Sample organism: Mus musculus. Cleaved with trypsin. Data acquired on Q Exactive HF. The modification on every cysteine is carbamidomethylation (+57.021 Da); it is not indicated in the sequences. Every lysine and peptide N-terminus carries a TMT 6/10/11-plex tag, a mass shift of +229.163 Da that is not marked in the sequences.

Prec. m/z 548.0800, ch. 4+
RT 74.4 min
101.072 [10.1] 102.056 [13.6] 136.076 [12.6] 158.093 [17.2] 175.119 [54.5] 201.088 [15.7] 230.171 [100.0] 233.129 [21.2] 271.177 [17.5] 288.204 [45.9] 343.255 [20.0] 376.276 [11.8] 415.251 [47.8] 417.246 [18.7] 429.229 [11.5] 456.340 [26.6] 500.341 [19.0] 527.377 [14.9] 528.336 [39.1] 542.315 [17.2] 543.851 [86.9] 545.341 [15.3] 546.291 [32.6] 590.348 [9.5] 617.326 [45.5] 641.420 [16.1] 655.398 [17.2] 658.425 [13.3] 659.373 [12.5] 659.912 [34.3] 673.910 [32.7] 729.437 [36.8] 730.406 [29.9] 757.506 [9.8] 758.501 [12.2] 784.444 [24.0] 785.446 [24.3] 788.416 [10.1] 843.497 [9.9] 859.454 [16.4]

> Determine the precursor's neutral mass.
Using (m/z − 1.00728) × 4, the mass is 2188.291 Da.

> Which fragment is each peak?
y1 at 175.119; y2 at 288.204; y3 at 417.246; y4 at 546.291; y5 at 617.326; y6 at 730.406; y7 at 843.497; b1 at 343.255; b2 at 456.340; b3 at 527.377; b5 at 729.437; b6^2 at 543.851; b8^2 at 673.910; y1-NH3 at 158.093; y2-NH3 at 271.177; int. AE at 201.088; immonium E at 102.056; immonium Y at 136.076; intact tag at 230.171

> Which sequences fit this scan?
ILASDKPYILAEELR 99%

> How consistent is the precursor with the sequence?
+1.6 ppm, based on a calculated m/z of 548.0791.

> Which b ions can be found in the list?
b1, b2, b3, b5, b6 and b8.

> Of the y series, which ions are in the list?
y1, y2, y3, y4, y5, y6 and y7.